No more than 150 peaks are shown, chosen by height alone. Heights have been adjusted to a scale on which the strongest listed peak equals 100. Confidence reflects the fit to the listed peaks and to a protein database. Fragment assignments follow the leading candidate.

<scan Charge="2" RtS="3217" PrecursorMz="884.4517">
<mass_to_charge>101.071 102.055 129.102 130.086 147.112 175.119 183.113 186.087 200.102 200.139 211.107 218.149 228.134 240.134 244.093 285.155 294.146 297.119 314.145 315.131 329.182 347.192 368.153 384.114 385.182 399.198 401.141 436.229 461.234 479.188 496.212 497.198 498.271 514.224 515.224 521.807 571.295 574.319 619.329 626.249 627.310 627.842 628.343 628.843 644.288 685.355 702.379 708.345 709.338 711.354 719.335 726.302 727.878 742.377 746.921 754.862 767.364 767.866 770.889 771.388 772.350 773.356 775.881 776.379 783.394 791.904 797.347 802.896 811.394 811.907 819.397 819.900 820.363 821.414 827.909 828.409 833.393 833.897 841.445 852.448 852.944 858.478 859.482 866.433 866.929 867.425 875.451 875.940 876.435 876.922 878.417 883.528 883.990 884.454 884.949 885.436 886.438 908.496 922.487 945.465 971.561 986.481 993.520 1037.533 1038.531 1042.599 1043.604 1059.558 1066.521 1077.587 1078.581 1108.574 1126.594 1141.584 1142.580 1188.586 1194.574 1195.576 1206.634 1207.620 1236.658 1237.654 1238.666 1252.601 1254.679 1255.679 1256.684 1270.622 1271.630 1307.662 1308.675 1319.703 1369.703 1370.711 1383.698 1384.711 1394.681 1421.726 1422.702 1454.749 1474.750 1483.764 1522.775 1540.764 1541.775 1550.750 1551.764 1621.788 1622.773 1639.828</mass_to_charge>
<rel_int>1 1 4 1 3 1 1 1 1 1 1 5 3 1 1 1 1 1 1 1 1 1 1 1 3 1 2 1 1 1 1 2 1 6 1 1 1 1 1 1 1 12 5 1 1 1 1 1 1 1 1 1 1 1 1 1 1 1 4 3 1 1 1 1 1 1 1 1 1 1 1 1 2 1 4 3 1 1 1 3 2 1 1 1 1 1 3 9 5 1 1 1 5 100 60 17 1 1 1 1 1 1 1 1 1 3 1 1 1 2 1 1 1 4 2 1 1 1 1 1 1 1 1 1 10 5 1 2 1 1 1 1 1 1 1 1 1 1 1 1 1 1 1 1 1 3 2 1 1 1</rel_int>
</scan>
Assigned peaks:
147.112,y1 +K
218.149,y2 +A
347.192,y3 +E
461.234,y4 +N
574.319,y5 +L
702.379,y7 +GA
858.478,y8 +R
971.561,y9 +I
1042.599,y10 +A
521.807,y10^2
1254.679,y12 +PD
627.842,y12^2
1369.703,y13 +D
685.355,y13^2
742.377,y14^2 +N
1540.764,y15 +G
770.889,y15^2
827.909,y16^2 +N
228.134,b2 +IN
285.155,b3 +G
399.198,b4 +N
514.224,b5 +D
726.302,b7 +PD
797.347,b8 +A
1066.521,b10 +IR
1194.574,b12 +GA
1307.662,b13 +L
711.354,b14^2 +N
1550.750,b15 +E
775.881,b15^2
1621.788,b16 +A
811.394,b16^2
129.102,y1-H2O
130.086,y1-NH3
329.182,y3-H2O
841.445,y8-NH3
1236.658,y12-H2O
1237.654,y12-NH3
619.329,y12-NH3^2
819.397,y16-NH3^2
211.107,b2-NH3
496.212,b5-H2O
497.198,b5-NH3
767.364,b15-NH3^2
200.139,a2
1038.531,a10
875.451,precursor-H2O^2
875.940,precursor-NH3^2
884.454,precursor^2
244.093,int. NE
297.119,int. NEA-H2O
315.131,int. NEA
401.141,int. NGND
102.055,E immonium
515.224,b5 iso1
628.343,y12^2 iso1
628.843,y12^2 iso2
767.866,b15-NH3^2 iso1
771.388,y15^2 iso1
776.379,b15^2 iso1
819.900,y16-NH3^2 iso1
828.409,y16^2 iso1
859.482,y8 iso1
876.435,precursor-NH3^2 iso1
884.949,precursor^2 iso1
1043.604,y10 iso1
1195.576,b12 iso1
1238.666,y12-NH3 iso1
1255.679,y12 iso1
1256.684,y12 iso2
1308.675,b13 iso1
1370.711,y13 iso1
1541.775,y15 iso1
1551.764,b15 iso1
Possible identities: {"INGNDPDAIRGALNEAK": "99%"}
Modifications: none | Chemical formula: C73H122N24O27 | Monoisotopic mass: 1766.8911 Da | Precursor error: -1.3 ppm | Matched intensity: 78% | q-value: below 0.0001 | Observed mass: 1766.889 Da | Residues whose order the peaks leave open: P6-D7, G11-A12

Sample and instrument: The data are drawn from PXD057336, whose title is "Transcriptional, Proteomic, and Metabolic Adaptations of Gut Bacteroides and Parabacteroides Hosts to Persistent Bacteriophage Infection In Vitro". The enzyme used for digestion was trypsin. Precursors were fragmented using HCD; instrument: Orbitrap Exploris 480.